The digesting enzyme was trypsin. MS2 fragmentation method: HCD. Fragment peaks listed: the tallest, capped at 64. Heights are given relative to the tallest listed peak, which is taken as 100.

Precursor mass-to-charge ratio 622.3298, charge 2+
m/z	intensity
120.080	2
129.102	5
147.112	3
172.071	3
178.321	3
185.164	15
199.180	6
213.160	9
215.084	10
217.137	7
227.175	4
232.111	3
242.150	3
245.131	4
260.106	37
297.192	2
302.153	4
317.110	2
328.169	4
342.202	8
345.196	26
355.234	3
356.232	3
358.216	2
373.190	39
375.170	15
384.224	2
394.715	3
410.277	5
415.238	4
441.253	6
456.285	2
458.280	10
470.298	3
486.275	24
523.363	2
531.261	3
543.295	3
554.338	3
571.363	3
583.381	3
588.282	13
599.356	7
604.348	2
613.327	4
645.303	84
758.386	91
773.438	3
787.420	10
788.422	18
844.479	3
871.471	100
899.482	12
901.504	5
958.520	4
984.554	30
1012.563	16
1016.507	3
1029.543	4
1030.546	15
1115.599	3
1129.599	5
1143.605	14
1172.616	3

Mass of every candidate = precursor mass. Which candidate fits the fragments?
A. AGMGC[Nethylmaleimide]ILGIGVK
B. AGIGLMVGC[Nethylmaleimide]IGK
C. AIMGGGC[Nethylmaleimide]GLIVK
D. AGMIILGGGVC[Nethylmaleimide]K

AGMIILGGGVC[Nethylmaleimide]K (D).

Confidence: very high
Peak labels: 129.102 y1-18 | 147.112 y1 | 172.071 int. GGG | 199.180 int. II-28 | 217.137 int. MI-28 | 227.175 int. II | 232.111 a3 | 245.131 int. MI | 260.106 b3 | 302.153 int. GMI | 345.196 a4 | 358.216 int. MII | 373.190 b4 | 375.170 y2 | 415.238 int. GMII | 458.280 a5 | 486.275 b5 | 531.261 y4 | 571.363 a6 | 588.282 y5 | 599.356 b6 | 613.327 parent-18^2 | 645.303 y6 | 758.386 y7 | 871.471 y8 | 984.554 y9 | 1115.599 y10 | 1172.616 y11